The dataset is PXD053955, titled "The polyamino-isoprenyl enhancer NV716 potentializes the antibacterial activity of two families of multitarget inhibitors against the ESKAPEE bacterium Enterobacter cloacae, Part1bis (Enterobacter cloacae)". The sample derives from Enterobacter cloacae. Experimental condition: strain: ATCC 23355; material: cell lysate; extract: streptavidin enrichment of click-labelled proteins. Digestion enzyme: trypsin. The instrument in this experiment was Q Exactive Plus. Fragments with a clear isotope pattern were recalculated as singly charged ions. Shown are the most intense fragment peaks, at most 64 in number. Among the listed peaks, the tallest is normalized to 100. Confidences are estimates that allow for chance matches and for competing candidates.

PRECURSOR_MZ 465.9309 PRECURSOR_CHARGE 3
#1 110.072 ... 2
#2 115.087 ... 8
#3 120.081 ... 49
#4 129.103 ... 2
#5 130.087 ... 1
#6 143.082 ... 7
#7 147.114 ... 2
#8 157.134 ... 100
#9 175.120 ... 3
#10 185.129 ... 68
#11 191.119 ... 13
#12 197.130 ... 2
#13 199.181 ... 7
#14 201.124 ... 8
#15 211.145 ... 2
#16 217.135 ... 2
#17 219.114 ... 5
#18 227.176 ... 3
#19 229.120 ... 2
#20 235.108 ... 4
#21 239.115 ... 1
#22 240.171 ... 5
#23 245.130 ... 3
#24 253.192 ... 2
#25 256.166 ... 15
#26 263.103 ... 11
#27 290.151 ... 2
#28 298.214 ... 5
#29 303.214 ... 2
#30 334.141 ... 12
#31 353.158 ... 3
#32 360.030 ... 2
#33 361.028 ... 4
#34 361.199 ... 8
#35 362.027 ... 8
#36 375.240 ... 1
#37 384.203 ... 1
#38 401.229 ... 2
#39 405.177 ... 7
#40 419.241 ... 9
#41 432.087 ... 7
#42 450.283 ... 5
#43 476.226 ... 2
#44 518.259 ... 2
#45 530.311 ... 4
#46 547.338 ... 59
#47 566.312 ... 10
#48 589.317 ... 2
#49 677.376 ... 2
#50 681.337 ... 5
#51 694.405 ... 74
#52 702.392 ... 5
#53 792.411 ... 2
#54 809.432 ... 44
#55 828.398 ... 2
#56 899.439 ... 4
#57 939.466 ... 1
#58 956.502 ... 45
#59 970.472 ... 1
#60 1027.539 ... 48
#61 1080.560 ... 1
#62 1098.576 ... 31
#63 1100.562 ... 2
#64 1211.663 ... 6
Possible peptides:
  ALLAAFDFPFRK (0.99)
Modified residues: none | Intensity explained: 86% | Protein's organism: Enterobacter cloacae | Order not fixed by the main ion series: A1-L2
Annotated peaks: y1 147.114, y2 303.214, y3 450.283, y4 547.338, y5 694.405, y6 809.432, y7 956.502, y8 1027.539, y9 1098.576, y10 1211.663, b2 185.129, b3 298.214, y1-H2O 129.103, y1-NH3 130.087, y3-NH3 2+ 217.135, y4-NH3 530.311, y5-NH3 677.376, y6-NH3 792.411, y7-NH3 939.466, y9-H2O 1080.560, a2 157.134, internal-AA-CO 115.087, internal-AA 143.082, internal-AF-CO 191.119, internal-LL-CO 199.181, internal-AF 219.114, internal-LL 227.176, internal-FD-CO 235.108, internal-FP 245.130, internal-LAA 256.166, internal-FD 263.103, internal-AAF 290.151, internal-AFD 334.141, internal-PFR 401.229, internal-AAFD 405.177, immonium F 120.081